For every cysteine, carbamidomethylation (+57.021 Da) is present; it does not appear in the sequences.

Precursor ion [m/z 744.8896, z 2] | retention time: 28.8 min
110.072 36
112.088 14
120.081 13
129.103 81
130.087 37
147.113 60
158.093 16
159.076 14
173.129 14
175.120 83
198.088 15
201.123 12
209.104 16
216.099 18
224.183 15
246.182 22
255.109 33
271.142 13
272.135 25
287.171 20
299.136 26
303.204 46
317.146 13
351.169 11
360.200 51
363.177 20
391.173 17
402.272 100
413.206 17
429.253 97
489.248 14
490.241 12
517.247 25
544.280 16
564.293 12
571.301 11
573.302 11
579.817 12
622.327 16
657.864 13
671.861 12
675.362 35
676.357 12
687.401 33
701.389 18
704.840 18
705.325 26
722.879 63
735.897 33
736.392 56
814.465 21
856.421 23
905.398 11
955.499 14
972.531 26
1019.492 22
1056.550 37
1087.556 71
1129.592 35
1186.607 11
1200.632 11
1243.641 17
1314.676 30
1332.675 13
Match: TGGTVTDRLVEANR
P(correct): 90%
Not ruled out: n/a
Modifications: none; Formula: C60H105N21O23; Theoretical neutral mass: 1487.7692 Da; Error: -3.1 ppm; Backbone bonds with an ion: 10 of 13; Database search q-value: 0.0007; Protein: carbonic anhydrase (OGH68_09140, A0ABY6I4G2)
Interpreted peaks: 175.12 is y1, 360.20 is y3, 489.25 is y4, 701.39 is y6, 429.25 is y7^2, 972.53 is y8, 159.08 is b2, 216.10 is b3, 317.15 is b4, 1129.59 is b11, 1200.63 is b12, 1314.68 is b13, 158.09 is y1-NH3, 272.14 is y2-NH3, 955.50 is y8-NH3, 1056.55 is y9-NH3, 198.09 is b3-H2O, 299.14 is b4-H2O, 735.90 is p-H2O^2, 736.39 is p-NH3^2, 112.09 is imm(R-NH3)

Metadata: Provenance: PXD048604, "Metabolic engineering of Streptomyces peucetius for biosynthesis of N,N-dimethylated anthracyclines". Source organism: Streptomyces peucetius subsp. caesius. Enzyme used for proteolysis: trypsin. Instrument: Q Exactive HF (fragmentation by HCD).